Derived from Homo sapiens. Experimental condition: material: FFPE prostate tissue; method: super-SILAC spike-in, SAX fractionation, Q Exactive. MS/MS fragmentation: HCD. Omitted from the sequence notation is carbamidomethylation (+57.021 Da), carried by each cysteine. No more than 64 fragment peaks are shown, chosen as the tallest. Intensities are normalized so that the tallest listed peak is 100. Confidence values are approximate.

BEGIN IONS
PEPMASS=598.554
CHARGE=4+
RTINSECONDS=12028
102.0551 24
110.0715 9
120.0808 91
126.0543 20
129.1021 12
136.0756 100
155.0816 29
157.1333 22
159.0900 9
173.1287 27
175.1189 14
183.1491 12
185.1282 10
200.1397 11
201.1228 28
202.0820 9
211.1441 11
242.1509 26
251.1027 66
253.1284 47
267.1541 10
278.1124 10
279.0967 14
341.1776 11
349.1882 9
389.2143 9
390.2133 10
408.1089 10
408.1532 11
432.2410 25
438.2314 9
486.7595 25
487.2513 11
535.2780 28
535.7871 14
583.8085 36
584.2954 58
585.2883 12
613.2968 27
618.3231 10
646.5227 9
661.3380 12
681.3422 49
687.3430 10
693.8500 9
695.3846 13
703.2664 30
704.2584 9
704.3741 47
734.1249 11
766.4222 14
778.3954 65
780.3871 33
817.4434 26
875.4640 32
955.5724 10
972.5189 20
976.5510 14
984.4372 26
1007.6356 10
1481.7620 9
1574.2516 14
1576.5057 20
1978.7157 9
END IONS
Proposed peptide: DYYNFPLALAGPPPPPPPPHPH
Confidence: almost certain
Elemental formula: C117H159N27O28
Theoretical neutral mass: 2390.1848 Da
Bonds covered: 11 of 21
From protein: Androgen receptor (AR, P10275)
Precursor neutral mass: 2390.187 Da
Order not shown by the fragments: D1-Y2, Y3-F5, P6-A8, L9-G11, P18-H20, P21-H22
Assignments: 253.1284 [y2]; 584.2954 [y5]; 681.3422 [y6]; 341.1776 [y6(2+)]; 778.3954 [y7]; 875.4640 [y8]; 438.2314 [y8(2+)]; 972.5189 [y9]; 486.7595 [y9(2+)]; 535.2780 [y10(2+)]; 583.8085 [y11(2+)]; 704.3741 [y14(2+)]; 279.0967 [b2]; 703.2664 [b5]; 984.4372 [b8]; 251.1027 [a2]; 155.0816 [GP internal]; 157.1333 [LA-28 internal]; 183.1491 [PL-28 internal]; 185.1282 [LA internal]; 211.1441 [PL internal]; 242.1509 [LAG internal]; 278.1124 [YN internal]; 349.1882 [GPPP internal]; 389.2143 [PPPP internal]; 110.0715 [imm H]; 120.0808 [imm F]; 136.0756 [imm Y]